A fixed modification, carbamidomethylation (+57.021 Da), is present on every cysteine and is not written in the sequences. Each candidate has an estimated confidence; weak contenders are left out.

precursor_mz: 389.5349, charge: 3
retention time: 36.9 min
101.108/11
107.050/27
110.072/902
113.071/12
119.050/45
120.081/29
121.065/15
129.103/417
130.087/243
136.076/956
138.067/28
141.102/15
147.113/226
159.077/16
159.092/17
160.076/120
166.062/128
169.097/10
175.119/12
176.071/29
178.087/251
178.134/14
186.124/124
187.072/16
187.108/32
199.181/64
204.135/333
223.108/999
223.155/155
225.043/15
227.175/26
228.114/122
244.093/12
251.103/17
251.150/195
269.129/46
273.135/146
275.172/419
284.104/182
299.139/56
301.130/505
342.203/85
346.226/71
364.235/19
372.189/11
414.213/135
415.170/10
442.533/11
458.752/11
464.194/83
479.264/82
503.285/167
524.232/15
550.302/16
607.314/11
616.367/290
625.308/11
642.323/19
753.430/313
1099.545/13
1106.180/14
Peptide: SYYHLIDAGK
Est. probability: 99%
Modified residues: none; Elemental formula: C54H79N13O16; Calculated monoisotopic mass: 1165.5768 Da; Error: +5.2 ppm; Backbone bonds with an ion: 7 of 9; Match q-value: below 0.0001; Source protein: Tryptophanase (tnaA, A0AAE6M6Z0); Precursor neutral mass: 1165.583 Da
Marked peaks:
* 223.108 = a2
* 136.076 = imm(Y)
* 110.072 = imm(H)
* 301.130 = internal YH
* 275.172 = y3
* 129.103 = y1-H2O
* 204.135 = y2
* 753.430 = y7
* 616.367 = y6
* 130.087 = y1-NH3
* 147.113 = y1
* 251.150 = internal HL
* 503.285 = y5
* 223.155 = internal HL-CO
* 273.135 = internal YH-CO
* 414.213 = internal YHL
* 186.124 = y2-H2O
* 342.203 = internal LID
* 464.194 = internal YYH
* 479.264 = internal HLID
* 199.181 = internal LI-CO
* 187.108 = y2-NH3
* 227.175 = internal LI
* 364.235 = internal HLI
* 251.103 = b2
* 159.077 = internal DA-CO
* 187.072 = internal DA
* 244.093 = internal DAG
* 372.189 = y4-H2O
* 458.752 = y8 2+
* 101.108 = imm(K)

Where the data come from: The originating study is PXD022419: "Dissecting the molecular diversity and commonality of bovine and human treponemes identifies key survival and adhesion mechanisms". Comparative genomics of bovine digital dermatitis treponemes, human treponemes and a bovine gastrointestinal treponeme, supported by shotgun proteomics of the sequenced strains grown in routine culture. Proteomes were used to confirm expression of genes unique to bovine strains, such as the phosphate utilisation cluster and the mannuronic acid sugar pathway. Sample conditions: material: cell pellet. The digesting enzyme was trypsin. Data acquired on Q Exactive.